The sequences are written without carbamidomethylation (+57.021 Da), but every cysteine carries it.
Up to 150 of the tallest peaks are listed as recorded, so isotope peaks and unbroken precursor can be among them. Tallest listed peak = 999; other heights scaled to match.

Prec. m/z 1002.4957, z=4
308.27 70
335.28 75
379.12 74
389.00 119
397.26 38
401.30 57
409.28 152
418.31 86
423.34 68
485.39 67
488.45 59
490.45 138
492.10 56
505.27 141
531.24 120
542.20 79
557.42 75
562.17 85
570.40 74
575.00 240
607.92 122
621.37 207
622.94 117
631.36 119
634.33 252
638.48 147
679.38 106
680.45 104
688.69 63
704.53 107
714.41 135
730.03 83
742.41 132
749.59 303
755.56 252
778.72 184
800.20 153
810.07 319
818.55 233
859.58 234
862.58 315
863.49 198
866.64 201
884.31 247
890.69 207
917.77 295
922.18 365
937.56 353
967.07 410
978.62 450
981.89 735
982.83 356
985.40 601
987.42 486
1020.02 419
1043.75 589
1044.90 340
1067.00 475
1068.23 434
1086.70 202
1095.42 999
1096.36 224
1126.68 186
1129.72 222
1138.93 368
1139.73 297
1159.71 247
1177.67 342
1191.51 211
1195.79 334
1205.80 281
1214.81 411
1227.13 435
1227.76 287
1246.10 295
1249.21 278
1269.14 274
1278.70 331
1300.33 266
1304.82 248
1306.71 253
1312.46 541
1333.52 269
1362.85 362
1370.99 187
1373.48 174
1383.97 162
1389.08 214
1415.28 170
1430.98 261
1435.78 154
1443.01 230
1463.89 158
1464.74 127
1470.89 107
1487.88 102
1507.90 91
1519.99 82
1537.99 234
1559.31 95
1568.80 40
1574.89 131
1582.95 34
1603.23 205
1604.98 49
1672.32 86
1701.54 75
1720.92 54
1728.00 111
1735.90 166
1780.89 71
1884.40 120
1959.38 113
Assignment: LTCISPTSAVIALGSEMSGGIEDVRAEDITAIDSESGVR
Conf.: 90%
Other possibilities: none in contention
Modified residues: only the fixed ones; Formula: C166H280N46O64S2; Calculated mass: 4005.9511 Da; Intensity explained: 28%; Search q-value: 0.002; Measured neutral mass: 4005.954 Da; Order taken from the database: L1-I4, S5-A12, L13-G14, S15-M17, E22-D23, R25-E27, I29-T30, S34-E35, S36-R39
Marked peaks:
y21(2+): 1095.42
y18(2+): 981.89
y25(2+): 1312.46
y20(2+): 1067.00
b12: 1214.81
b20(2+): 967.07
y22(2+): 1138.93
y15(2+): 810.07
y8: 862.58
y7: 749.59
b28(2+): 1430.98
y6: 634.33
b7-H2O: 755.56
b30(2+): 1537.99
y16(2+): 859.58
y11-H2O or y22-H2O(2+): 1129.72
y8 iso1: 863.49
b27(2+): 1373.48
y4: 418.31
b5-H2O: 557.42
b4: 488.45
y4-NH3: 401.30
b16-H2O: 1582.95

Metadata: Sample origin: Populus tremula x Populus alba. Conditions of this sample: strain: INRA 717-1B4; material: leaf; extract: chitin bead affinity pull-down, SDS-PAGE gel slice in-gel tryptic digest. Proteins were subjected to digestion with trypsin. The data come from LTQ Orbitrap Velos. MS2 resolution: low (0.5 m/z tolerance).